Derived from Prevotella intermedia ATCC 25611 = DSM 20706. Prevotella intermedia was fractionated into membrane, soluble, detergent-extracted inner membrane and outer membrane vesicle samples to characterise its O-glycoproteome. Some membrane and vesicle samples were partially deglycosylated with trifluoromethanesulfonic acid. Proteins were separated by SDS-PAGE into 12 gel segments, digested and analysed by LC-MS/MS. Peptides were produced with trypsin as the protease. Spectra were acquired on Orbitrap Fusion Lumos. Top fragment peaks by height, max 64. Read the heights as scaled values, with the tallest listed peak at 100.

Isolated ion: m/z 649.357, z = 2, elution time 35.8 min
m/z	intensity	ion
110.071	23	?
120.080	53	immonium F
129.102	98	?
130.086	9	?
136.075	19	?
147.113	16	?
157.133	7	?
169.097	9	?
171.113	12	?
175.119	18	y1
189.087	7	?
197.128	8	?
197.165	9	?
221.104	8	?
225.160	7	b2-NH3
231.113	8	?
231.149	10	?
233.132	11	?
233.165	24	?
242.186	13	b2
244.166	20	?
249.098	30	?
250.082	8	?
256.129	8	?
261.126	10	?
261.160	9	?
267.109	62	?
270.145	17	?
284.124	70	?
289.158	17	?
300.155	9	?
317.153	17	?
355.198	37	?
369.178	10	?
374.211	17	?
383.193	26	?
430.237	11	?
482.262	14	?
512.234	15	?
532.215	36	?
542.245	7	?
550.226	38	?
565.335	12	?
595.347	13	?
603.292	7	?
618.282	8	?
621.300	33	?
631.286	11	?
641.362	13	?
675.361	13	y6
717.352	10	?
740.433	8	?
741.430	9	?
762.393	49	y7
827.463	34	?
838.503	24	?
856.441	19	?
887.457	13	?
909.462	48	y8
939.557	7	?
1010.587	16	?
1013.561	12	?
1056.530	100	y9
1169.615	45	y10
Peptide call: KLFFSGMNVVR
Reliability: 0.99
PTMs: none; Calculated monoisotopic mass: 1296.7013 Da; Explained intensity: 25%; Backbone bonds with an ion: 6 of 10; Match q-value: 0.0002; Order not fixed by the main ion series: G6-V10